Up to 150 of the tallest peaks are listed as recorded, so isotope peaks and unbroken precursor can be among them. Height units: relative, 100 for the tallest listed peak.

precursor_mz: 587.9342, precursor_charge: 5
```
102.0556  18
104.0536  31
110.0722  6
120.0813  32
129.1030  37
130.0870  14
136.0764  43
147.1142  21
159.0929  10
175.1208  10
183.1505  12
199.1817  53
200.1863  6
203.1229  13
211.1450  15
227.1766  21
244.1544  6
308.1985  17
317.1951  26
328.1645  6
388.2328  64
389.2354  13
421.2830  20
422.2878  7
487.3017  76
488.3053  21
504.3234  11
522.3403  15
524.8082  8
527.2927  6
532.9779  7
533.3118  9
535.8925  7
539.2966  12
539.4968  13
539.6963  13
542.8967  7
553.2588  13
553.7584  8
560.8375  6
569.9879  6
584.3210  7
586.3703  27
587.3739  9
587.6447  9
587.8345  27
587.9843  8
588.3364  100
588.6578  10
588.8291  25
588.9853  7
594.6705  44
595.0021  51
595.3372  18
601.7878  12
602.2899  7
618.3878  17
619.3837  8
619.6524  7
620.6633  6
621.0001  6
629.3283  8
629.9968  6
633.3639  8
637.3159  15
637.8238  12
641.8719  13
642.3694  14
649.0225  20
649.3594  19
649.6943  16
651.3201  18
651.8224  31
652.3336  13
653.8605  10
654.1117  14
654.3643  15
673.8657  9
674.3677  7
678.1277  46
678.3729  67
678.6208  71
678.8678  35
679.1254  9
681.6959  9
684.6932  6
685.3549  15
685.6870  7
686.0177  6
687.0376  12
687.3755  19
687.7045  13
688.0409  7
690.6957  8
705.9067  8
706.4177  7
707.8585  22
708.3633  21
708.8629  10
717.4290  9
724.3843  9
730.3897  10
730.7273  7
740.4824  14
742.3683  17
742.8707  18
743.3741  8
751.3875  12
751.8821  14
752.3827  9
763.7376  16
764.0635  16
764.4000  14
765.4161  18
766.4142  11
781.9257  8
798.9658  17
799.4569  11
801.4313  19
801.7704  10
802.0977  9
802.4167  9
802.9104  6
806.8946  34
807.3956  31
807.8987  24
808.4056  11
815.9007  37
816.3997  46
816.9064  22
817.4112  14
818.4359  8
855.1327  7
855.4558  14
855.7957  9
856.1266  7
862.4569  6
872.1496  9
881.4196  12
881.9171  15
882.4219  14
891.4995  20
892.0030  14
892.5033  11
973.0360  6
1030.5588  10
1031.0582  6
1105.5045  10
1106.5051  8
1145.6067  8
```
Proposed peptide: LLPPIITENYGQWKYHEIPRAGVLK
Certainty: 0.99
Modifications: none
Chemical formula: C139H215N35O35
Monoisotopic mass: 2934.6120 Da
Precursor mass error: +7.7 ppm
Matched intensity: 27%
Backbone bonds with an ion: 11 of 24
Protein match: Sulfite reductase (NADPH) (DEACI_0669, A0A8S0X3E4)
Location: 14-38
Observed mass: 2934.635 Da
Residues the ladder does not order: T7-E8, G11-Q12, W13-K14, Y15-I18, P19-L24
Peaks accounted for: 102.0556 is imm. E, 110.0722 is imm. H, 129.1030 is y1-H2O, 130.0870 is y1-NH3, 136.0764 is imm. Y, 147.1142 is y1, 159.0929 is imm. W, 199.1817 is a2, 200.1863 is a2 M+1, 227.1766 is b2, 308.1985 is internal-LPP, 421.2830 is b4, 422.2878 is b4 M+1, 532.9779 is y13³⁺, 533.3118 is y13³⁺ M+1, 594.6705 is y15³⁺, 595.0021 is y15³⁺ M+1, 595.3372 is y15³⁺ M+2, 633.3639 is y11-NH3²⁺, 641.8719 is y11²⁺, 642.3694 is y11²⁺ M+1, 649.0225 is y16³⁺, 649.3594 is y16³⁺ M+1, 649.6943 is y16³⁺ M+2, 687.0376 is y17³⁺, 687.3755 is y17³⁺ M+1, 687.7045 is y17³⁺ M+2, 688.0409 is y17³⁺ M+3, 740.4824 is y7, 763.7376 is y19³⁺, 798.9658 is y13²⁺, 801.4313 is y20³⁺, 801.7704 is y20³⁺ M+1, 802.0977 is y20³⁺ M+2, 891.4995 is y15²⁺, 892.0030 is y15²⁺ M+1, 892.5033 is y15²⁺ M+2, 973.0360 is y16²⁺
Likely also present: MVNIAMHGHNPVLSEMVVAAAR (4+), giving 175.1208 is y1, 317.1951 is y3, 388.2328 is y4, 487.3017 is y5, 586.3703 is y6, 1105.5045 is b10

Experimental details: Biological source: Acididesulfobacillus acetoxydans. For digestion, trypsin was used. Data were collected with HCD fragmentation on Orbitrap Exploris 480.